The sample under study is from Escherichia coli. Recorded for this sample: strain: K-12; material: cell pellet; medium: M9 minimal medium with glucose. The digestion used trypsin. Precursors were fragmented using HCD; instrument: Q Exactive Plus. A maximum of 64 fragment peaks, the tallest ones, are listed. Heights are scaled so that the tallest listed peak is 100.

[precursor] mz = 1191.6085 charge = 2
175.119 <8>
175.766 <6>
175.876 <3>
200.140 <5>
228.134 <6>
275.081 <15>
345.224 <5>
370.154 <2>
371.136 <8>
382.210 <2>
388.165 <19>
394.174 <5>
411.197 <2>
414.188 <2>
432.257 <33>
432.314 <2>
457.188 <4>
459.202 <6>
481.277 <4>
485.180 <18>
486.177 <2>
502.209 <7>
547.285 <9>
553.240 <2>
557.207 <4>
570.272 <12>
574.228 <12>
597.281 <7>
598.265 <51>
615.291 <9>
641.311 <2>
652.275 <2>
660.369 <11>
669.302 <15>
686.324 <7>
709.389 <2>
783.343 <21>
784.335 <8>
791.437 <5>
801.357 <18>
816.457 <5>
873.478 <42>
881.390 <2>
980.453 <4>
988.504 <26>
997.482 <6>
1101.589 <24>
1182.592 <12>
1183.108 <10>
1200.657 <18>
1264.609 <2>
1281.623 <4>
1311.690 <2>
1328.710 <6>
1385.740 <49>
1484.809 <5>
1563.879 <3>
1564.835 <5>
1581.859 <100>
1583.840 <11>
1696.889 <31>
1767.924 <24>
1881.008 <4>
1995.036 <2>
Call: QVC(+57.02)NLADPVGQVIDGGVLDSGLR
Probability correct: 0.99
Calculated monoisotopic mass: 2381.2009 Da; Matched intensity: 89%; Bonds covered: 19 of 22; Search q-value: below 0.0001; From protein: Gamma-glutamyl phosphate reductase (proA, Q8X7N4); Residues: 82-104; Protein's organism: Escherichia coli; Neutral mass: 2381.202 Da; Order not fixed by the main ion series: Q1-V2, G16-V17, G21-L22
Explained peaks: [(175.119, "y1"), (345.224, "y3"), (432.257, "y4"), (547.285, "y5"), (660.369, "y6"), (816.457, "y8"), (873.478, "y9"), (988.504, "y10"), (1101.589, "y11"), (1200.657, "y12"), (1328.710, "y13"), (1385.740, "y14"), (1484.809, "y15"), (1581.859, "y16"), (791.437, "y16 2+"), (1696.889, "y17"), (1767.924, "y18"), (1881.008, "y19"), (1995.036, "y20"), (228.134, "b2"), (388.165, "b3"), (502.209, "b4"), (615.291, "b5"), (686.324, "b6"), (801.357, "b7"), (997.482, "b9"), (1281.623, "b12"), (1311.690, "y13-NH3"), (1564.835, "y16-NH3"), (370.154, "b3-H2O"), (371.136, "b3-NH3"), (485.180, "b4-NH3"), (597.281, "b5-H2O"), (598.265, "b5-NH3"), (669.302, "b6-NH3"), (783.343, "b7-H2O"), (784.335, "b7-NH3"), (881.390, "b8-NH3"), (980.453, "b9-NH3"), (1264.609, "b12-NH3"), (200.140, "a2"), (1182.592, "prec-H2O 2+"), (275.081, "internal C(+57.02)N"), (382.210, "internal PVGQ"), (459.202, "internal C(+57.02)NLA"), (481.277, "internal PVGQV")]